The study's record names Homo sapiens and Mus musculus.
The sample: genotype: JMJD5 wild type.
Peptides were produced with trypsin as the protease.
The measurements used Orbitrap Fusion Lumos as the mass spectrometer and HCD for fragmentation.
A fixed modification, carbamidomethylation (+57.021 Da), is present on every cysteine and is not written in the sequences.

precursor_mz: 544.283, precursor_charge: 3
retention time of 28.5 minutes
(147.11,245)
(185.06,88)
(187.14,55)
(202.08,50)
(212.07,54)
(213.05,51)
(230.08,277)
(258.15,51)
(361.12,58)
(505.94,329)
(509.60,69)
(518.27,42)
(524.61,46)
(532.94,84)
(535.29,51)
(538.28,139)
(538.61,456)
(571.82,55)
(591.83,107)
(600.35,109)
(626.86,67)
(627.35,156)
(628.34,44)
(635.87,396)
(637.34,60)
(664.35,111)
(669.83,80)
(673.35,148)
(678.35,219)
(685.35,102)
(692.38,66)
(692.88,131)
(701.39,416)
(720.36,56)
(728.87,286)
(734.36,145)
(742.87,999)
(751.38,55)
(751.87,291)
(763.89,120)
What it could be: {"DNMALQRVREAAEK": 0.90}
Elemental formula: C66H115N23O23S
Calculated monoisotopic mass: 1629.8257 Da
Explained intensity: 73%
Cleavages seen: 6 of 13
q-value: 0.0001
Precursor neutral mass: 1629.827 Da
Order not shown by the fragments: L5-A12
Interpreted peaks:
147.11  y1
600.35  y10++
635.87  y11++
701.39  y12++
505.94  y13+++
230.08  b2
361.12  b3
678.35  b12++
742.87  b13++
258.15  y2-H2O
535.29  y9-NH3++
591.83  y10-NH3++
626.86  y11-H2O++
627.35  y11-NH3++
692.38  y12-H2O++
692.88  y12-NH3++
212.07  b2-H2O
213.05  b2-NH3
669.83  b12-NH3++
734.36  b13-NH3++
202.08  a2
538.28  precursor-H2O+++
538.61  precursor-NH3+++